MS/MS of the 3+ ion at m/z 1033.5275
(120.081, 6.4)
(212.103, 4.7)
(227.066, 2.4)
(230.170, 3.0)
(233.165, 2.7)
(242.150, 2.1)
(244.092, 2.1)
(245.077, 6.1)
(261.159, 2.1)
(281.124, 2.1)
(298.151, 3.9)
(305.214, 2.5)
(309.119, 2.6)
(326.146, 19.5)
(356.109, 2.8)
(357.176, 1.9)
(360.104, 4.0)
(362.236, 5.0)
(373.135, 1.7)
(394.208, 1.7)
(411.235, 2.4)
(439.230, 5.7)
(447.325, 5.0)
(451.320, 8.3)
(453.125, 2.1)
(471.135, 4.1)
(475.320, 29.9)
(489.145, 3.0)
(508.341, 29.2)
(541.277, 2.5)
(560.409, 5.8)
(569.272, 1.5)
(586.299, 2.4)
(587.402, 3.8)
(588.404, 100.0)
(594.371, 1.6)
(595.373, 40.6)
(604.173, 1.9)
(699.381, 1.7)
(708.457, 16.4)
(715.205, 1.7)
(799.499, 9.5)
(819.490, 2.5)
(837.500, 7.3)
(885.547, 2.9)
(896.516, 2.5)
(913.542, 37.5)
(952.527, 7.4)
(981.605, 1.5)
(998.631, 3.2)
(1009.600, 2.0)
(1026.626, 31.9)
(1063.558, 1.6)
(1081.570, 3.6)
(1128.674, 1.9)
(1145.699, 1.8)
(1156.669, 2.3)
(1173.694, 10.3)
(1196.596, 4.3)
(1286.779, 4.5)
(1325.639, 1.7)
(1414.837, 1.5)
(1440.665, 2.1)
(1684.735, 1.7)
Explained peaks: 120.081 [Imm-F], 212.103 [int PN], 227.066 [int DE-H2O], 233.165 [int LF-CO], 242.150 [int LQ], 244.092 [int QD], 245.077 [int DE], 261.159 [int LF], 305.214 [whole tag], 326.146 [int PNN], 357.176 [int LQD], 360.104 [int DED], 362.236 [b1], 373.135 [int QDE], 439.230 [int IPNN], 447.325 [a2], 451.320 [y1], 475.320 [b2], 489.145 [int DEDE], 508.341 [y2], 560.409 [a3], 586.299 [int PNNLF], 588.404 [b3], 595.373 [y3], 699.381 [int PNNLFL], 708.457 [y4], 799.499 [b5], 819.490 [y5-H2O], 837.500 [y5], 885.547 [a6], 896.516 [b6-NH3], 913.542 [b6], 952.527 [y6], 998.631 [a7], 1009.600 [b7-NH3], 1026.626 [b7], 1063.558 [y7-H2O], 1081.570 [y7], 1145.699 [a8], 1156.669 [b8-NH3], 1173.694 [b8], 1196.596 [y8], 1286.779 [b9], 1325.639 [y9], 1414.837 [b10], 1440.665 [y10], 1684.735 [y12]
Proposed peptides:
1. [TMTpro]-GIIPNNLFLQDEDEDEDELSGK[TMTpro] (prob. 0.99)
Modified residues: a TMTpro tag on the N-terminus and a TMTpro tag on K22
Molecular formula: C122[13C]14H214N28[15N]4O49
Mass error: +0.6 ppm
Intensity explained: 92%
Backbone bonds with an ion: 19 of 21
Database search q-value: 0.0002
Taxon: Rattus norvegicus
Observed mass: 3097.561 Da

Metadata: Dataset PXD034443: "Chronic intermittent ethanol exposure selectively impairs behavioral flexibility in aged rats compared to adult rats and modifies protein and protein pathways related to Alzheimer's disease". The sample comes from Rattus norvegicus. Conditions of this sample: material: hippocampus; time: young adult (8 weeks old at start); tmt mix: ethanol gavage and water gavage rats; fraction: 23. Digestion enzyme: trypsin. Acquired on Q Exactive HF.